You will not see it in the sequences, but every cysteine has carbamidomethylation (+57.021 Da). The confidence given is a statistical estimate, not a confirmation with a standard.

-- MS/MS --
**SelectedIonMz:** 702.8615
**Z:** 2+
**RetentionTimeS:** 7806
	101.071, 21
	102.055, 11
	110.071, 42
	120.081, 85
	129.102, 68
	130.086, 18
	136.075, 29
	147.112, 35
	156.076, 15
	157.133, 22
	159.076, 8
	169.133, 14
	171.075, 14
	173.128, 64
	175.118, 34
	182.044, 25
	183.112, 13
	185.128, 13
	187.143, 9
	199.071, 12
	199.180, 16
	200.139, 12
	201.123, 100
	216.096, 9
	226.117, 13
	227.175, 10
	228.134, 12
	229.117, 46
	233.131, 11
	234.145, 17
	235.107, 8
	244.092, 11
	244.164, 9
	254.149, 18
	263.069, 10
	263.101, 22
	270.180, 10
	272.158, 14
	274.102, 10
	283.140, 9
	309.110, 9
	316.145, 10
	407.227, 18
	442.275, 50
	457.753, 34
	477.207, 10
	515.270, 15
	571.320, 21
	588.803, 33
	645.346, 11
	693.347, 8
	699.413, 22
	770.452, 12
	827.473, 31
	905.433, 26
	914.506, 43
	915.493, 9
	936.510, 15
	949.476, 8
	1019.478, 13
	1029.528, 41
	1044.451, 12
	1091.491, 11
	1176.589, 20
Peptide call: DLFDSGAKEPAVR, 99%
Error: +2.8 ppm
Bonds covered: 10 of 12
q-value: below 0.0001
Protein's organism: Danio rerio
Precursor neutral mass: 1403.708 Da
What each peak is: 201.123 [a2] | 120.081 [imm F] | 442.275 [y4] | 229.117 [b2] | 914.506 [y9] | 1029.528 [y10] | 175.118 [y1] | 457.753 [y9^2] | 588.803 [y11^2] | 827.473 [y8] | 263.101 [internal-FD] | 699.413 [y6] | 571.320 [y5] | 1176.589 [y11] | 515.270 [y10^2] | 200.139 [internal-AK] | 770.452 [y7] | 102.055 [imm E] | 645.346 [y12^2] | 216.096 [internal-SGA] | 235.107 [internal-FD-CO]
Probable co-eluting peptide: AISINPDSAQPYK, charge 2, m/z 702.36; its peaks: 147.112 [y1] | 185.128 [b2] | 272.158 [b3] | 407.227 [y3] | 905.433 [y8] | 1019.478 [y9]

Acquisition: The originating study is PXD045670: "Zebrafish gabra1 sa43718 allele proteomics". Sample species: Danio rerio. Sample details: material: whole brain homogenate. Peptides were generated by digestion with trypsin. The experiment used Q Exactive as its mass spectrometer.